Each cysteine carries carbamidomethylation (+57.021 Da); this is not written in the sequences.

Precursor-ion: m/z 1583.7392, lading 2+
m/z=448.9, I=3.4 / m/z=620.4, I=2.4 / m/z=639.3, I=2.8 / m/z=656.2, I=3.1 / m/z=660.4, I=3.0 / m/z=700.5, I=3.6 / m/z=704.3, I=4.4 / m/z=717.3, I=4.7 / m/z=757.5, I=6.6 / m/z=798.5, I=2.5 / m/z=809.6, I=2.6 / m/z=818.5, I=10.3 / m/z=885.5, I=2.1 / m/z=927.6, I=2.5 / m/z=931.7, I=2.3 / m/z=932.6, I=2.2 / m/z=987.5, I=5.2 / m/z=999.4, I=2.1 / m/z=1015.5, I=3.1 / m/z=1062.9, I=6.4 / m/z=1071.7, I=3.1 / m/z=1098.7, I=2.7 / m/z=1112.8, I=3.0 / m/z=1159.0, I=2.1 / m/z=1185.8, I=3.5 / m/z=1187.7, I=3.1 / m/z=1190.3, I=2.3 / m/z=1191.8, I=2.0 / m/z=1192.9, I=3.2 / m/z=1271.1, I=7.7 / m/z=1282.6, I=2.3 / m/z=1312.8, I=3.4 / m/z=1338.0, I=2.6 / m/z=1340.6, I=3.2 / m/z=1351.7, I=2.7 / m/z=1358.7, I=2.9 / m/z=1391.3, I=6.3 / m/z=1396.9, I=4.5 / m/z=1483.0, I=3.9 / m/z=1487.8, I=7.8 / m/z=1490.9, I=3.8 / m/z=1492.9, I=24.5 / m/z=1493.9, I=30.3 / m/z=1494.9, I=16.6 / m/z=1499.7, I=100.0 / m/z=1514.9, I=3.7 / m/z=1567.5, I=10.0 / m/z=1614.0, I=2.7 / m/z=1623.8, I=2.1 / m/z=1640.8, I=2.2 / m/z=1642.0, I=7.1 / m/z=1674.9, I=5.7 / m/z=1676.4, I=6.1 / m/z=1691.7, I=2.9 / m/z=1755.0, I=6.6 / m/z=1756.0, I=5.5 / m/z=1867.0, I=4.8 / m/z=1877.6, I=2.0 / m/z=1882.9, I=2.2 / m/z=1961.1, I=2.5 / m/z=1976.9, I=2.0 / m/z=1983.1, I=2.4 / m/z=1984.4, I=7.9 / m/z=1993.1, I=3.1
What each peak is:
660.4 → y6
700.5 → y7-17
798.5 → a9
809.6 → b9-17
818.5 → y8
927.6 → b10
931.7 → y9
1062.9 → y10
1185.8 → b12
1191.8 → y11
1396.9 → b14-17
1492.9 → y14
1499.7 → a15
1674.9 → b16
1755.0 → b17-17
1756.0 → b17-17+i
1882.9 → y17
ID: GIPGGQMANTEEVENFPGFEMITGPDLSTK
Match confidence: very likely, 90%
Chemical formula: C137H212N34O48S2
Monoisotopic mass: 3165.4635 Da
Precursor error: +0.1 ppm
Share of listed intensity explained: 46%
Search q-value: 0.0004
Protein match: Thioredoxin reductase (trxB, P66010)
Location: 37-66

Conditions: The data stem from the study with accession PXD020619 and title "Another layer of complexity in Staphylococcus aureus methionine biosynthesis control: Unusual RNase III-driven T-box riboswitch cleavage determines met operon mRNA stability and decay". Organism(s): Staphylococcus aureus subsp. aureus str. Newman. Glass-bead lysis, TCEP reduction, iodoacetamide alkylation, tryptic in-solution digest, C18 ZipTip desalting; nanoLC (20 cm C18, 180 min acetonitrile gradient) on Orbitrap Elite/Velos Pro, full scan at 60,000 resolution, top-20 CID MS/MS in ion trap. Sample details: strain: Newman; material: cells; medium: chemically defined medium without methionine; treatment: methionine addition after methionine deprivation; dose: 10 mM methionine. Protease used: trypsin. Fragment masses are of low resolution, good to about 0.5 m/z.